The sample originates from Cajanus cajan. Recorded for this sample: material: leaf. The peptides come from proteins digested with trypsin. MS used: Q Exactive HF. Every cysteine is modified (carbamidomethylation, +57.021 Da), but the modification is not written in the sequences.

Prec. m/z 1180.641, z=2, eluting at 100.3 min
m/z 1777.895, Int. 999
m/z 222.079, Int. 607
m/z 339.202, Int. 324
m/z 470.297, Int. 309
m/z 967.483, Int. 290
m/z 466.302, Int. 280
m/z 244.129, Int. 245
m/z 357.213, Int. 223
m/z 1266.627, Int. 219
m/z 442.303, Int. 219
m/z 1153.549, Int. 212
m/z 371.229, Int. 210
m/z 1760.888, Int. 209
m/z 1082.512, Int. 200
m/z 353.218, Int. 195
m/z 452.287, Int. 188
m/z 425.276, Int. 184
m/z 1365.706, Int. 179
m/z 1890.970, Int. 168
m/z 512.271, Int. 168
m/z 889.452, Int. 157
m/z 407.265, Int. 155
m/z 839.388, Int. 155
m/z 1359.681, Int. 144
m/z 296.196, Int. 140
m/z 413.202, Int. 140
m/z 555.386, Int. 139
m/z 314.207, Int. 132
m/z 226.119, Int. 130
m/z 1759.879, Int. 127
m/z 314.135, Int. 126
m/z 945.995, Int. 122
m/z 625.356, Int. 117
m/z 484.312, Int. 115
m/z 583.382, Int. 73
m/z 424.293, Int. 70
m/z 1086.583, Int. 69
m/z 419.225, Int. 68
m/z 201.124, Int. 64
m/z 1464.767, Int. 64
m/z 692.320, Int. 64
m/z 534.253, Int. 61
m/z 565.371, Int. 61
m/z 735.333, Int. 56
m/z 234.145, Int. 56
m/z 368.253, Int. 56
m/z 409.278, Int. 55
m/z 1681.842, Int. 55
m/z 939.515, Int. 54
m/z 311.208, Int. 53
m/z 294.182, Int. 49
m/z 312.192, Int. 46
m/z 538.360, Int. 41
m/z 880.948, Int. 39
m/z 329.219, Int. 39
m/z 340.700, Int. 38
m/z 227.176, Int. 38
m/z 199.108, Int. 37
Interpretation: GVSLLLPTDVVIADKFSADANSK
Certainty: very high
Calculated monoisotopic mass: 2359.2635 Da
Cleavages seen: 15 of 22
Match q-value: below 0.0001
Protein's organism: Cajanus cajan
Measured neutral mass: 2359.267 Da
Order not shown by the fragments: G1-S3, P7-D9, S17-A18, A20-N21, S22-K23
Explained peaks: 234.145 y2+ | 419.225 y4+ | 534.253 y5+ | 692.320 y7+ | 839.388 y8+ | 967.483 y9+ | 1082.512 y10+ | 1153.549 y11+ | 1266.627 y12+ | 1365.706 y13+ | 1464.767 y14+ | 1777.895 y17+ | 889.452 y17++ | 1890.970 y18+ | 945.995 y18++ | 244.129 b3+ | 357.213 b4+ | 470.297 b5+ | 583.382 b6+ | 1759.879 y17-H2O+ | 226.119 b3-H2O+ | 339.202 b4-H2O+ | 452.287 b5-H2O+ | 565.371 b6-H2O+ | 329.219 a4+ | 442.303 a5+ | 555.386 a6+ | 199.108 int. PT | 201.124 int. SL | 227.176 int. LL | 294.182 int. LPT-H2O | 296.196 int. SLL-H2O | 312.192 int. LPT | 314.135 int. PTD | 314.207 int. SLL | 413.202 int. PTDV | 425.276 int. LLPT | 512.271 int. PTDVV | 625.356 int. PTDVVI | 1760.888 y17-H2O+ isotope